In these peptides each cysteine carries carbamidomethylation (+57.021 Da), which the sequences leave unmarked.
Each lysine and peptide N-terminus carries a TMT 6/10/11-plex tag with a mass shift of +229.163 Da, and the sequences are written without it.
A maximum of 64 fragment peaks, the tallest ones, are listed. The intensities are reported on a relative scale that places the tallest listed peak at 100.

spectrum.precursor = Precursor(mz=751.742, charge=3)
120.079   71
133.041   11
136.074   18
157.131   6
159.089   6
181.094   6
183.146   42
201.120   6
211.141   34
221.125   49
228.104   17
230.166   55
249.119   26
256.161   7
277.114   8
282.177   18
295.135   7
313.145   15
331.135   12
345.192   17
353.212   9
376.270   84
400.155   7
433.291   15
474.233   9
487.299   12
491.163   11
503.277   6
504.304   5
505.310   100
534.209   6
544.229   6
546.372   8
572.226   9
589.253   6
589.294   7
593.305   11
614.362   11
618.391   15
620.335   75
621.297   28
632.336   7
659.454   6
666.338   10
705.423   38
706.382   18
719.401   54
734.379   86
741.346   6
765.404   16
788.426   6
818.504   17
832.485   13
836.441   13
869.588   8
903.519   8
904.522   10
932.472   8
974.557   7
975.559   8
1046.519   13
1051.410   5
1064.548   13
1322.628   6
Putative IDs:
#1 N[+0.9840]EFIPTNFEILSLEK | firm
Calculated mass: 2252.2346 Da | Bond coverage: 12 of 14 | Organism: Mus musculus | Neutral mass: 2252.204 Da
Peak assignments:
120.079   71 "immonium F"
133.041   11 "?"
136.074   18 "?"
157.131   6 "?"
159.089   6 "?"
181.094   6 "?"
183.146   42 "int IP-28"
201.120   6 "int LS"
211.141   34 "int IP"
221.125   49 "?"
228.104   17 "?"
230.166   55 "intact tag"
249.119   26 "int EF-28"
256.161   7 "?"
277.114   8 "int EF"
282.177   18 "?"
295.135   7 "int PTN-18"
313.145   15 "int PTN"
331.135   12 "?"
345.192   17 "b1"
353.212   9 "y4^2"
376.270   84 "y1"
400.155   7 "?"
433.291   15 "?"
474.233   9 "b2"
487.299   12 "y2-18"
491.163   11 "?"
503.277   6 "int FEIL"
504.304   5 "?"
505.310   100 "y2"
534.209   6 "?"
544.229   6 "?"
546.372   8 "?"
572.226   9 "?"
589.253   6 "int PTNFE"
589.294   7 "?"
593.305   11 "a3"
614.362   11 "?"
618.391   15 "y3"
620.335   75 "?"
621.297   28 "b3"
632.336   7 "?"
659.454   6 "?"
666.338   10 "?"
705.423   38 "y4"
706.382   18 "a4"
719.401   54 "?"
734.379   86 "b4"
741.346   6 "?"
765.404   16 "?"
788.426   6 "?"
818.504   17 "y5"
832.485   13 "?"
836.441   13 "?"
869.588   8 "?"
903.519   8 "?"
904.522   10 "?"
932.472   8 "b6"
974.557   7 "?"
975.559   8 "?"
1046.519   13 "b7"
1051.410   5 "?"
1064.548   13 "?"
1322.628   6 "b9"

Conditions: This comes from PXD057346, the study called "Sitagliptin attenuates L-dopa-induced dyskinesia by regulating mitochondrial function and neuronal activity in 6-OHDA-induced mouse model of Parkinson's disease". The sample was prepared from Mus musculus. The study tests whether sitagliptin, an antidiabetic drug, reduces L-dopa-induced dyskinesia in a mouse model of Parkinson's disease made by unilateral 6-OHDA lesion. Lesioned mice received L-dopa with vehicle or with sitagliptin for 11 days, and striatal proteomes were compared by TMT 11-plex labelling with high-pH fractionation. Sample details: run type: fraction series; material: striatum; mixed conditions: vehicle + L-dopa and sitagliptin + L-dopa; fraction: fraction 01. The digest was prepared with trypsin. The mass spectrometer used was Orbitrap Exploris 240, with HCD as the fragmentation method.